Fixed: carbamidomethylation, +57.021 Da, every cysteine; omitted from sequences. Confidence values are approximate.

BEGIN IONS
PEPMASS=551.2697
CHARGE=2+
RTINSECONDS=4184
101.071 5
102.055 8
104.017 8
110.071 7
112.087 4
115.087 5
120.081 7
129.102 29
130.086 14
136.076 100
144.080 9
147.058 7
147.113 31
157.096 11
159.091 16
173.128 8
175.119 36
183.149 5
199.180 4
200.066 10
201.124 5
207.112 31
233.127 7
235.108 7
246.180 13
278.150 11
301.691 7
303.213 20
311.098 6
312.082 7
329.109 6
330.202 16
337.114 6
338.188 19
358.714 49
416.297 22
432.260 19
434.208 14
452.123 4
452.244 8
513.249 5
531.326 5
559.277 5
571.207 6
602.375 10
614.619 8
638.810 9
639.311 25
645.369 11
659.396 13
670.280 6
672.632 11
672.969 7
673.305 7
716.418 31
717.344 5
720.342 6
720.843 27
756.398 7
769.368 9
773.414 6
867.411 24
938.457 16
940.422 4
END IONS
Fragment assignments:
147.11 y1 +K
246.18 y2 +V
432.26 y3 +W
531.33 y4 +V
645.37 y5 +N
200.07 b2 +[Formyl]-GN
329.11 b3 +E
571.21 b5 +QN
670.28 b6 +V
129.10 y1-18
130.09 y1-17
756.40 y6-17
311.10 b3-18
312.08 b3-17
101.07 Imm-Q
102.06 Imm-E
159.09 Imm-W
Best hit: [Formyl]-GNEQNVWVK
Conf.: 85%
Lower-ranked matches: none in contention
Modifications: formylation on the N-terminus; Elemental formula: C48H72N14O16; Calculated mass: 1100.5251 Da; Bonds covered: 7 of 8; Protein: Sucrase-isomaltase, intestinal (Sis, F8VQM5); Measured neutral mass: 1100.525 Da; Order not shown by the fragments: G1-N2

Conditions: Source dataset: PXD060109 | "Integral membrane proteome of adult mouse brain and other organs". In terms of species, the sample is from Mus musculus. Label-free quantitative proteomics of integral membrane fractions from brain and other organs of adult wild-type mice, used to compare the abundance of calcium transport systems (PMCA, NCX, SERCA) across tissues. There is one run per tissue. Sample details: genotype: wild type; material: intestine; extract: integral membrane fraction (carbonate-extracted); time: adult. enzyme=trypsin.